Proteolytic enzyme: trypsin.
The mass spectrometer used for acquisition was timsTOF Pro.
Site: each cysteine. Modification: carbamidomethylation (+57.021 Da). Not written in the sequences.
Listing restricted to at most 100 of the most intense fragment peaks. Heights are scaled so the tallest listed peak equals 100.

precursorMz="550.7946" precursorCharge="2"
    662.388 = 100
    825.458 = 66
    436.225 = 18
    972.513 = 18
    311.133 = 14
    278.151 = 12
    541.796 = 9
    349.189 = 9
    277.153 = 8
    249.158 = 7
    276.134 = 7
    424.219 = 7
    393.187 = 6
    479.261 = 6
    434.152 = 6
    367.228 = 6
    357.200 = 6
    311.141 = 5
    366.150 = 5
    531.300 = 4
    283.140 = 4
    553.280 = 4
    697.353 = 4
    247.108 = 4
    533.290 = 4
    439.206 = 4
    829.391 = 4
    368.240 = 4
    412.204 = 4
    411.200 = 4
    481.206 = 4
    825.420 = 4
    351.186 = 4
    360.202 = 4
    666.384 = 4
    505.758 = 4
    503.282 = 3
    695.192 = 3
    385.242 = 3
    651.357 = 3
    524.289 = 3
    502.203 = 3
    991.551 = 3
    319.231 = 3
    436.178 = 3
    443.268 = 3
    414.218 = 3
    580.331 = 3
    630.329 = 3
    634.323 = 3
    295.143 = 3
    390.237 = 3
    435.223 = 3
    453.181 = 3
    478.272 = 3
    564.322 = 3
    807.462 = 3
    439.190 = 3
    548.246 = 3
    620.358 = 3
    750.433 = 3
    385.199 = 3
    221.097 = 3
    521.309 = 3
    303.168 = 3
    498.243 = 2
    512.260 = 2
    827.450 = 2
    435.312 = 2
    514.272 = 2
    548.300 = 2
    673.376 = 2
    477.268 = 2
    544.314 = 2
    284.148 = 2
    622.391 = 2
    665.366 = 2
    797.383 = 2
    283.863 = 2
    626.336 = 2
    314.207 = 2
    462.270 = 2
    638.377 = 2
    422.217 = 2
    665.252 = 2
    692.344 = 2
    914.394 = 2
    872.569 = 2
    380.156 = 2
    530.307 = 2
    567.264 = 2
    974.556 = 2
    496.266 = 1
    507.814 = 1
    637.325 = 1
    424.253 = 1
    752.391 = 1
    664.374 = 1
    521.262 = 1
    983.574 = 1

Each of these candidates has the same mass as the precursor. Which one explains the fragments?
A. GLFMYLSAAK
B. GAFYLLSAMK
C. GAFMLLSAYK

B, GAFYLLSAMK.

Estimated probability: 99%
Interpreted peaks: y2 278.151, y3 349.189, y4 436.225, y6 662.388, y7 825.458, y8 972.513, b3 276.134, b4 439.190, b6 665.366, b7 752.391, y5-H2O 531.300, a4 411.200, parent-H2O(2+) 541.796, internal YL-CO 249.158, internal YL 277.153, internal FY 311.141, internal LLS 314.207, internal LLSA 385.242, internal YLL 390.237, internal FYL 424.219, internal YLLS 477.268